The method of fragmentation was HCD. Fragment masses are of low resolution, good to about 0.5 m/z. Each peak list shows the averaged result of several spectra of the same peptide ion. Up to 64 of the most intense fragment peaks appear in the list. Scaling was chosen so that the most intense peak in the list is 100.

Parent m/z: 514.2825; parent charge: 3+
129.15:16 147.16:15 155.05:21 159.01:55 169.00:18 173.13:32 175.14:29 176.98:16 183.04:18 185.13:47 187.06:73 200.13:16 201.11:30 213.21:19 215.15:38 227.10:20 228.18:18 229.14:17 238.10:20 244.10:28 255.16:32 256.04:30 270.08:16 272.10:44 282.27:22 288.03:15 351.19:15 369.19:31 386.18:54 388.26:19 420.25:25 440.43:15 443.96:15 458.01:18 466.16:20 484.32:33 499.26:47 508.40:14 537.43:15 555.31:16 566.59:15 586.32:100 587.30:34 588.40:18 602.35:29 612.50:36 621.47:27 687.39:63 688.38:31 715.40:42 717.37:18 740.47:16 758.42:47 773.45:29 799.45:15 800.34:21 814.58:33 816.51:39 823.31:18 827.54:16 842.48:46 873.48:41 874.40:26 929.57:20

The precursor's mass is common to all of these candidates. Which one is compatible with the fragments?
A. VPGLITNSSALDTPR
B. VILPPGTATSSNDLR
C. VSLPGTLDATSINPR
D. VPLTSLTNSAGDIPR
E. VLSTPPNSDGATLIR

The answer is VSLPGTLDATSINPR, option C.

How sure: high
Ion assignments: 586.32 -> y5 | 187.06 -> b2 | 687.39 -> y6 | 159.01 -> a2 | 386.18 -> y3 | 499.26 -> y4 | 758.42 -> y7 | 272.10 -> y2 | 873.48 -> y8 | 587.30 -> y5 13C | 688.38 -> y6 13C | 369.19 -> y3-17 or a4 | 175.14 -> y1 | 621.47 -> y12^2+ | 874.40 -> y8 13C | 555.31 -> b6 | 508.40 -> parent-18^3+